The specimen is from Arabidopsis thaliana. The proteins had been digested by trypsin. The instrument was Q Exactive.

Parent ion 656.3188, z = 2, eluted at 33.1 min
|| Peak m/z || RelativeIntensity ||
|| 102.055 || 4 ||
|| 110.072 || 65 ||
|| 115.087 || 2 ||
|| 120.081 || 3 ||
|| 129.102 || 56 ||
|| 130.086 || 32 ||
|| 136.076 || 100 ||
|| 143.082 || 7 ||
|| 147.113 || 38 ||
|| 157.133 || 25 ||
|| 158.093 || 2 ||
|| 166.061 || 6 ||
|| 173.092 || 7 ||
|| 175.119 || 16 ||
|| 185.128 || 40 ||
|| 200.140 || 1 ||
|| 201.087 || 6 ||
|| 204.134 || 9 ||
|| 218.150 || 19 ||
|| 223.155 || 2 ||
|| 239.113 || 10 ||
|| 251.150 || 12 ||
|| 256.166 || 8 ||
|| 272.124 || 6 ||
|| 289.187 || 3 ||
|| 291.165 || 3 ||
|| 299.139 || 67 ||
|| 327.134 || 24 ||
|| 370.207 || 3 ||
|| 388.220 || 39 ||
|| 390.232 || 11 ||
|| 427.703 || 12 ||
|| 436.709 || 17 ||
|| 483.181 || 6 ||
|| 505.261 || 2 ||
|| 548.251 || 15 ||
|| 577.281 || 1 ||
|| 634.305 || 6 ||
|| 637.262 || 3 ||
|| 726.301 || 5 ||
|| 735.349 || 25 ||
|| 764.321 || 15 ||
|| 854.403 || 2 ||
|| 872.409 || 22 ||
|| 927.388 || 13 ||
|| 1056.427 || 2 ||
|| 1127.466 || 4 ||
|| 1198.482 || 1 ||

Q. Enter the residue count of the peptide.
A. 11 residues in total.

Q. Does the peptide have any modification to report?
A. No, there is none to report.

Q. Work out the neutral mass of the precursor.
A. Applying (m/z − 1.00728) × 2 yields 1310.623 Da.

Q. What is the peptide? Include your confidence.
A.
- YYIHTEDTAAK | probable

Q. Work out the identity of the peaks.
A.
  136.08 Imm-Y
  299.14 a2
  110.07 Imm-H
  129.10 y1-H2O
  147.11 y1
  130.09 y1-NH3
  735.35 y7
  327.13 b2
  872.41 y8
  218.15 y2
  436.71 y8(2+)
  427.70 y8-H2O(2+)
  251.15 int IH
  390.23 y4
  239.11 int HT
  143.08 int AA
  173.09 int TA
  634.31 y6
  483.18 int HTED
  102.06 Imm-E
  289.19 y3
  505.26 y5
  115.09 int AA-CO
  854.40 y8-H2O
  223.16 int IH-CO
  577.28 b4
  200.14 y2-H2O